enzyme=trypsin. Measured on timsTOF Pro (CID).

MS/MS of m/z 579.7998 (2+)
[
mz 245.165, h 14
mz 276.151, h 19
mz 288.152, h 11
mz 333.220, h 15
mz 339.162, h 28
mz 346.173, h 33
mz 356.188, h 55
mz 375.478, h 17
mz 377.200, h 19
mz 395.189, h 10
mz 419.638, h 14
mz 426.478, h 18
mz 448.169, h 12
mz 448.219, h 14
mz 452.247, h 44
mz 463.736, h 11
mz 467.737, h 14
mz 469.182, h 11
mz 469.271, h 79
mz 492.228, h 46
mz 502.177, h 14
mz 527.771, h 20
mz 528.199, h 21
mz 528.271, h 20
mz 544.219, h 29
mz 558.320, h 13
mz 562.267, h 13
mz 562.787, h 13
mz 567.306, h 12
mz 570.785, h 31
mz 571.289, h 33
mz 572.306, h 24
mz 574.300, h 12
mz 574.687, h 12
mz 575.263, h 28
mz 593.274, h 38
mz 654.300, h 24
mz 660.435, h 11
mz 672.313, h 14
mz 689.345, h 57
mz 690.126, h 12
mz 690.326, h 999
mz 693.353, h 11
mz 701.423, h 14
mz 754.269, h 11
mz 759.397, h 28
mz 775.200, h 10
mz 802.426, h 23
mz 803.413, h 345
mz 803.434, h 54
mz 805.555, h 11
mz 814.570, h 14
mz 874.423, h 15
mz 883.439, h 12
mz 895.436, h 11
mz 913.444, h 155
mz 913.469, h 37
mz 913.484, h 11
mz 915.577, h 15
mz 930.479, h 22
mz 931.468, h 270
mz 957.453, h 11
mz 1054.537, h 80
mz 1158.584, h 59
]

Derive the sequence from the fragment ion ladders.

In neutral form, the 2+ precursor at m/z 579.7998 has a mass of 1157.585 Da.

y series from the C-terminal end, starting value H2O + H+ (19.018):
y2 276.151: +257.133 = a gap (could be A + W, or E + K, or R + T, in either order)
y3 377.200: +101.049 = T
y4 492.228: +115.028 = perhaps D
y5 593.274: +101.046 = T
y6 690.326: +97.052 = P
y7 803.413: +113.087 = L/I
y8 931.468: +128.055 = Q
What remains between the final y ion and the whole peptide (MH+)? 227.12 = a gap (could be A + R, or L/I + N, or Q + V, in either order)

b series read N-terminus first; origin at a proton (1.007):
b? 356.188: +355.181 = a gap that this step does not resolve
b? 469.271: +113.083 = L/I
b? 883.439: +414.168 = a gap that this step does not resolve
MH+ minus water minus the last b ion: 257.14 = a gap (could be E + K, or R + T, in either order)

Reading, N- to C-terminus: (227.12 Da)QLPT(115.028 Da)T(257.133 Da) (unresolved stretches are given as masses). Any L could be I.

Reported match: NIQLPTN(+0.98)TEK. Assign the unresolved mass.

NI accounts for the 227.12 gap (calc. 227.127).
N(+0.98) accounts for the 115.028 gap (calc. 115.027).
EK accounts for the 257.133 gap (calc. 257.138).
Total: 1157.593 Da calculated, 1157.585 Da from the precursor.

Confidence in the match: secure
Annotation: y2 = 276.15, y3 = 377.20, y4 = 492.23, y5 = 593.27, y6 = 690.33, y7 = 803.41, y8 = 931.47, b3 = 356.19, b4 = 469.27, b8 = 883.44, y5-18 = 575.26, y6-18 = 672.31, y8-18 = 913.47, b3-17 = 339.16, b4-17 = 452.25, precursor-18^2 = 570.79, precursor-17^2 = 571.29, precursor = 1158.58, PTN(+0.98)TE internal = 544.22